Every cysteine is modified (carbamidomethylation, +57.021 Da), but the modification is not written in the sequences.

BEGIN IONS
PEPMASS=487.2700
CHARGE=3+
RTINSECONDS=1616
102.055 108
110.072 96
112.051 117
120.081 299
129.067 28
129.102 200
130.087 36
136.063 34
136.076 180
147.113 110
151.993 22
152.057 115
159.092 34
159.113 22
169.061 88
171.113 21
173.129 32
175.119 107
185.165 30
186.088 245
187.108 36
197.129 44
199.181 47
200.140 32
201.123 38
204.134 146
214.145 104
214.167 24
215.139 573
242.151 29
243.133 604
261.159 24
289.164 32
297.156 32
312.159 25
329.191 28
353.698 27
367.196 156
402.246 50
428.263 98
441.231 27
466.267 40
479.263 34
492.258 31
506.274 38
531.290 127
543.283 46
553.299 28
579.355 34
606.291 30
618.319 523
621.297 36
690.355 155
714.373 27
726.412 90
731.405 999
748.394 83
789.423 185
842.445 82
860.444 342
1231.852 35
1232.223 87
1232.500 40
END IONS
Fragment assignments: y1 +K = 147.11, y2 +G = 204.13, y3 +Y = 367.20, y4 +V = 466.27, y5 +L = 579.36, y6 +F = 726.41, y9^2 +HEL = 553.30, b4 = 492.26, b5 +E = 621.30, b7^2 +LF = 441.23, y1-H2O = 129.10, y1-NH3 = 130.09, y2-NH3 = 187.11, immonium E = 102.06, immonium H = 110.07, immonium F = 120.08, immonium Y = 136.08
Interpretation: KPEHELFLVYGK
Estimated confidence: 0.99
Also possible: -
Molecular formula: C70H106N16O18; Matched intensity: 23%; Cleavages seen: 9 of 11; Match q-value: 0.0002; Neutral mass: 1458.788 Da; Stretches of unproven order: K1-E3
Looks chimeric with: GQVFDVGPR, charge 2, m/z 487.76; its peaks: y1 = 175.12, b2 = 186.09, y3 = 329.19, y4 = 428.26, y6 = 690.36, y7 = 789.42

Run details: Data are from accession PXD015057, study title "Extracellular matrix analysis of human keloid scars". Species sampled: Homo sapiens. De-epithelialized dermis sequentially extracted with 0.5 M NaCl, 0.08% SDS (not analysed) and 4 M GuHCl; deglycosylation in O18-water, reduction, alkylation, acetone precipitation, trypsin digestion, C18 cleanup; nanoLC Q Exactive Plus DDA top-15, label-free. Digest: trypsin.